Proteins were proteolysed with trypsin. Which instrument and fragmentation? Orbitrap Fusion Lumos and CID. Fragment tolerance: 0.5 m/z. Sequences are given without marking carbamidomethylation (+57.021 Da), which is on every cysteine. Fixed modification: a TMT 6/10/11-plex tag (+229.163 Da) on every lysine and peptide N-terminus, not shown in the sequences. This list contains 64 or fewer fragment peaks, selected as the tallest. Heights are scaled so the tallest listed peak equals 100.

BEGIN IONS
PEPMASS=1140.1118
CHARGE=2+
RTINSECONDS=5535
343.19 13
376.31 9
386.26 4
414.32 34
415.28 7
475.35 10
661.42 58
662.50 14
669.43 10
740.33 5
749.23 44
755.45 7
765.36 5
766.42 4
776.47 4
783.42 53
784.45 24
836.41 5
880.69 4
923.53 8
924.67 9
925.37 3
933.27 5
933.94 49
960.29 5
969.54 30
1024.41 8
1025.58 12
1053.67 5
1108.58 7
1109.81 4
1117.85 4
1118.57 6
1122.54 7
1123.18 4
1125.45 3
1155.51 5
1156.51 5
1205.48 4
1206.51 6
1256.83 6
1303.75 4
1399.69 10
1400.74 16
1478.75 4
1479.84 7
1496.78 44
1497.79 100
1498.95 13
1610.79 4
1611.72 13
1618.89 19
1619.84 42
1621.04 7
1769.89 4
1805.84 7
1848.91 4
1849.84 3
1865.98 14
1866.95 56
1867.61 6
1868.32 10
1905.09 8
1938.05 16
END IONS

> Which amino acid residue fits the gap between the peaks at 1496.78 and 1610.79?
Between the peaks lies a gap of 114.01, matching asparagine (N), for which the residue mass is 114.04.

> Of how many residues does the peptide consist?
The peptide has 17 residues.

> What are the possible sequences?
LAPGTNPPFMTFDGEVK, 0.99

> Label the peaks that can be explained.
b1+ 343.19
y1+ 376.31
a2+ 386.26
b2+ 414.32
b2+ iso1 415.28
y2+ 475.35
y4+ 661.42
y4+ iso1 662.50
b5+ 669.43
y11++ 749.23
a6+ 755.45
b6-H2O+ 765.36
y5+ 776.47
b6+ 783.42
b6+ iso1 784.45
b7+ 880.69
y6+ 923.53
y15-H2O++ 924.67
y15++ 933.94
y7+ 1024.41
y8+ 1155.51
y10+ 1399.69
y11-H2O+ 1478.75
y11-NH3+ 1479.84
y11+ 1496.78
y12+ 1610.79
b13+ 1618.89
y15-NH3+ 1848.91
y15-NH3+ iso1 1849.84
y15+ 1865.98

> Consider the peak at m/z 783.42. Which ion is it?
Identity of m/z 783.42: b6+ - the first 6 residues (LAPGTN), charge 1+.

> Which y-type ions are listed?
y1, y2, y4, y5, y6, y7, y8, y10, y11, y12 and y15.